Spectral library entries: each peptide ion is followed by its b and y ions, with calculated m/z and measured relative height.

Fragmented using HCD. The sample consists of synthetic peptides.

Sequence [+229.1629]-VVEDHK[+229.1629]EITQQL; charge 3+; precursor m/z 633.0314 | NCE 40
132.10 | 11 (y1)
260.16 | 5 (y2)
329.24 | 34 (b1)
405.22 | 41 (b5++)
428.31 | 16 (b2)
557.35 | 26 (b3)
583.85 | 24 (b6++)
613.36 | 2 (y8++)
648.37 | 44 (b7++)
672.38 | 100 (b4)
704.91 | 10 (b8++)
755.44 | 6 (b9++)
809.44 | 7 (b5)

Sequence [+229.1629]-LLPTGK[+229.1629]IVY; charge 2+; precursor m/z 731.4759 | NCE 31
343.25 | 52 (b1)
456.34 | 79 (b2)
503.81 | 4 (y7++)
534.86 | 16 (b6++)
560.35 | 4 (y8++)
591.40 | 38 (b7++)
640.94 | 64 (b8++)
654.44 | 4 (b4)
711.46 | 2 (b5)
751.49 | 2 (y4)
808.51 | 6 (y5)
909.56 | 4 (y6)
1006.61 | 100 (y7)
1119.70 | 30 (y8)

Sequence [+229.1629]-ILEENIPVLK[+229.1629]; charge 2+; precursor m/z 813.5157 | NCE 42
343.25 | 92 (b1)
376.28 | 71 (y1)
456.34 | 43 (b2)
489.36 | 52 (y2)
585.38 | 40 (b3)
588.43 | 7 (y3)
685.48 | 100 (y4)
714.42 | 45 (b4)
798.57 | 7 (y5)
828.47 | 81 (b5)
912.61 | 3 (y6)
941.55 | 19 (b6)
1038.60 | 2 (b7)
1041.65 | 3 (y7)
1137.67 | 2 (b8)
1170.69 | 2 (y8)
1283.78 | 3 (y9)

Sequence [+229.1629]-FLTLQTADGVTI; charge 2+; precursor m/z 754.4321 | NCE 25
233.15 | 100 (y2)
377.24 | 10 (b1)
704.45 | 13 (b4)
832.51 | 59 (b5)
933.56 | 18 (b6)
1004.60 | 15 (b7)
1119.62 | 22 (b8)
1176.65 | 46 (b9)
1275.71 | 50 (b10)

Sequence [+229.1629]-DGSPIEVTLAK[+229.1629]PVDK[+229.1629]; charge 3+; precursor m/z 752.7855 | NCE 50
345.20 | 81 (b1)
376.28 | 78 (y1)
402.22 | 45 (b2)
489.25 | 100 (b3)
491.30 | 17 (y2)
586.30 | 9 (b4)
590.37 | 6 (y3)
687.42 | 27 (y4)
699.39 | 29 (b5)
828.43 | 41 (b6)
927.50 | 9 (b7)
1028.55 | 5 (b8)
1141.63 | 2 (b9)
1212.67 | 1 (b10)

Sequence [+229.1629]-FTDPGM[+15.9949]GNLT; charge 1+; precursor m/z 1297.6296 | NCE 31
377.24 | 7 (b1)
478.29 | 6 (b2)
593.31 | 100 (b3)
690.37 | 2 (b4)
705.32 | 7 (y7)
747.39 | 6 (b5)
894.42 | 2 (b6)
1065.49 | 4 (b8)
1178.57 | 3 (b9)

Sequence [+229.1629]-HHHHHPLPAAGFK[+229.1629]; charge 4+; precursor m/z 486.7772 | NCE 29
262.18 | 11 (y2++)
305.83 | 3 (b5+++)
338.18 | 3 (b6+++)
375.87 | 23 (b7+++)
376.28 | 100 (y1)
389.71 | 11 (b4++)
408.22 | 8 (b8+++)
410.25 | 22 (y6++)
431.90 | 6 (b9+++)
458.24 | 73 (b5++)
504.29 | 9 (b2)
506.76 | 17 (b6++)
523.34 | 24 (y2)
563.30 | 84 (b7++)
580.37 | 55 (y3)
611.83 | 5 (b8++)
641.35 | 12 (b3)
647.35 | 33 (b9++)
651.40 | 31 (y4)
682.87 | 8 (b10++)
711.38 | 19 (b11++)
722.44 | 15 (y5)
778.41 | 20 (b4)
819.49 | 8 (y6)
915.46 | 12 (b5)

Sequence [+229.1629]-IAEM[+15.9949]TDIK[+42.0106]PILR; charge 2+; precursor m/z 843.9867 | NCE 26
175.12 | 48 (y1)
288.20 | 5 (y2)
343.25 | 100 (b1)
414.29 | 35 (b2)
498.34 | 31 (y4)
543.33 | 45 (b3)
668.45 | 18 (y5)
690.37 | 7 (b4)
781.53 | 90 (y6)
896.56 | 17 (y7)
906.44 | 41 (b6)
997.60 | 10 (y8)
1019.53 | 11 (b7)
1189.63 | 11 (b8)
1344.72 | 12 (y11)